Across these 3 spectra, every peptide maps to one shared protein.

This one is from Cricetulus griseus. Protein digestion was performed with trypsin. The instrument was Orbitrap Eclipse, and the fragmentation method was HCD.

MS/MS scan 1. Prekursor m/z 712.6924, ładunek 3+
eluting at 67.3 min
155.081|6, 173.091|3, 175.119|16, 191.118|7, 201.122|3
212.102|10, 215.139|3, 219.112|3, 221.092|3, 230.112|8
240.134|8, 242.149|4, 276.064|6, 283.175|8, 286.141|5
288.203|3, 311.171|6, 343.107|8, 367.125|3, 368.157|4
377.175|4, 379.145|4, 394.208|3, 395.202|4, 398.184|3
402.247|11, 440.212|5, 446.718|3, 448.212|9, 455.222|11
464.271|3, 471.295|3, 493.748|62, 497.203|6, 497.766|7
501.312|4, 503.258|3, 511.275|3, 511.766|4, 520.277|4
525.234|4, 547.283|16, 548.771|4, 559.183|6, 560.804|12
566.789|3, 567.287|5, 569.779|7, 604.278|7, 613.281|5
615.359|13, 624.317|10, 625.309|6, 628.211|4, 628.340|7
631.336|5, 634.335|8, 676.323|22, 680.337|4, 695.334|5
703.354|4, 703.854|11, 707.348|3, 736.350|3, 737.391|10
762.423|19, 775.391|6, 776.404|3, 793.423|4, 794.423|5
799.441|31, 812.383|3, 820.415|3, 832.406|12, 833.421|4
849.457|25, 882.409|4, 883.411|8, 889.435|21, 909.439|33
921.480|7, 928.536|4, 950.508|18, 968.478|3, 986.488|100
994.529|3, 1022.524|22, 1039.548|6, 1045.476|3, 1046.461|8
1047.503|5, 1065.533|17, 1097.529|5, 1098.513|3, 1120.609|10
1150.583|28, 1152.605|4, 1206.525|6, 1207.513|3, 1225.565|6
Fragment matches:
| m/z | ion |
|---|---|
| 155.081 | int(PG) |
| 175.119 | y1 |
| 212.102 | b2-H2O |
| 230.112 | b2 |
| 242.149 | int(LQ) |
| 286.141 | int(LGD) |
| 311.171 | int(PGGV) |
| 377.175 | y3 |
| 395.202 | int(TGHV) |
| 440.212 | int(PGGVE) |
| 448.212 | y4 |
| 455.222 | b9^2+ |
| 493.748 | y10^2+ |
| 503.258 | b10-NH3^2+ |
| 511.766 | b10^2+ |
| 525.234 | b5 |
| 547.283 | y5 |
| 548.771 | y11-H2O^2+ |
| 566.789 | b11-H2O^2+ |
| 567.287 | b11-NH3^2+ |
| 624.317 | b6 |
| 676.323 | y6 |
| 737.391 | b7 |
| 775.391 | y7 |
| 776.404 | b8-H2O |
| 794.423 | b8 |
| 832.406 | y8 |
| 889.435 | y9 |
| 909.439 | b9 |
| 968.478 | y10-H2O |
| 986.488 | y10 |
| 994.529 | a10 |
| 1022.524 | b10 |
| 1097.529 | y11-NH3 |
| 1150.583 | b11 |
Top hit: TQTGHVLGDLQPGGVEVASDR
Conf.: confident, 99%

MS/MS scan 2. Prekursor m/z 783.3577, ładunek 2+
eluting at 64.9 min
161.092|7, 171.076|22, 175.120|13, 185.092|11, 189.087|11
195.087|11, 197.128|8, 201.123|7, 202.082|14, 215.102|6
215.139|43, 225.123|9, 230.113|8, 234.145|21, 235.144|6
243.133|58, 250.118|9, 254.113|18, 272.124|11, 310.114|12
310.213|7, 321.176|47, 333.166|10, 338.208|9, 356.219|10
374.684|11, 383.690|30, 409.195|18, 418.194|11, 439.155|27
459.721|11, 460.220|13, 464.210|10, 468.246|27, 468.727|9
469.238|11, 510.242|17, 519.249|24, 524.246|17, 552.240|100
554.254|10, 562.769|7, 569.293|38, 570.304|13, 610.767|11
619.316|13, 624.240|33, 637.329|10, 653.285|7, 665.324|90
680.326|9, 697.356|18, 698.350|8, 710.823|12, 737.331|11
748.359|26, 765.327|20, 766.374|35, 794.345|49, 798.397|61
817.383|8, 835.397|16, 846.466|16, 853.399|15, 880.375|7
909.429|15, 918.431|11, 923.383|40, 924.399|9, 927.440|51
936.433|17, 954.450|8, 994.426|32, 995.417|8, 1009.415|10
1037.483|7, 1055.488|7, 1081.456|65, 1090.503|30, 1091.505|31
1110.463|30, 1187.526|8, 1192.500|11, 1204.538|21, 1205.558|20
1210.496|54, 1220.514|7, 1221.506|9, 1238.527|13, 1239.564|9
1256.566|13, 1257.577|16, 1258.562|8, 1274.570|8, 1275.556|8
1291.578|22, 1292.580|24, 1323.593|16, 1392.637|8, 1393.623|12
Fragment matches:
| m/z | ion |
|---|---|
| 175.120 | y1 |
| 215.139 | a2 |
| 225.123 | b2-H2O |
| 243.133 | b2 |
| 338.208 | b3-H2O |
| 356.219 | b3 |
| 464.210 | y4 |
| 624.240 | y5 |
| 653.285 | y12-H2O^2+ |
| 737.331 | y6 |
| 794.345 | y7 |
| 923.383 | y8 |
| 994.426 | y9 |
| 1081.456 | y10 |
| 1192.500 | y11-H2O |
| 1210.496 | y11 |
| 1258.562 | b12-H2O |
| 1323.593 | y12 |
Top hit: ELIESAEGIC(cam)SSDR
Conf.: confident, 99%
Another precursor seems to contribute: HGDEIITSTTSNYETQTFSSK/3 at m/z 782.69, with b2 195.087, y2 234.145, b3 310.114, y3 321.176, b4 439.155, y4 468.246, b5 552.240, y5 569.293, b6 665.324, b7 766.374, y7 798.397, b8 853.399, y8 927.440, b9 954.450, y9 1090.503, b12 1256.566, y11 1291.578

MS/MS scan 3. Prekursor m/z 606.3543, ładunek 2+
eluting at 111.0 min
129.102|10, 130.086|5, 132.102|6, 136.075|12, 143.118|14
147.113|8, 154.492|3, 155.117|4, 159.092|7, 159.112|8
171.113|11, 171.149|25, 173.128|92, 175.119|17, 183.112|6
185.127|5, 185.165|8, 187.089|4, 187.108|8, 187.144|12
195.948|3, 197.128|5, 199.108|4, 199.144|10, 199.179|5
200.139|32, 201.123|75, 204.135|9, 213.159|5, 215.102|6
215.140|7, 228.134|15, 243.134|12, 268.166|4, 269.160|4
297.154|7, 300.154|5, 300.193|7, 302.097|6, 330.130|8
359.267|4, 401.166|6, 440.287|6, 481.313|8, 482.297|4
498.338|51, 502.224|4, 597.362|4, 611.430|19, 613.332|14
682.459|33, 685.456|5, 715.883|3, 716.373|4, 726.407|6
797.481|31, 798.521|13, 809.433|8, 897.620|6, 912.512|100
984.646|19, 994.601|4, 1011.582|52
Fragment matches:
| m/z | ion |
|---|---|
| 173.128 | a2 |
| 175.119 | y1 |
| 183.112 | b2-H2O |
| 185.127 | int(AL) |
| 185.165 | int(LV-CO) |
| 187.108 | int(VD-CO) |
| 201.123 | b2 |
| 213.159 | int(LV) |
| 215.102 | int(VD) |
| 300.154 | int(DAL) |
| 300.193 | b3 |
| 302.097 | int(DDA) |
| 330.130 | int(VDD) |
| 401.166 | int(VDDA) |
| 481.313 | y4-NH3 |
| 498.338 | y4 |
| 682.459 | y6 |
| 797.481 | y7 |
| 912.512 | y8 |
| 1011.582 | y9 |
Top hit: SLVDDALPLLR
Conf.: confident, 99%

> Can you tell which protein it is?
E3 ubiquitin-protein ligase RNF213 (Rnf213, A0A9J7H2D3).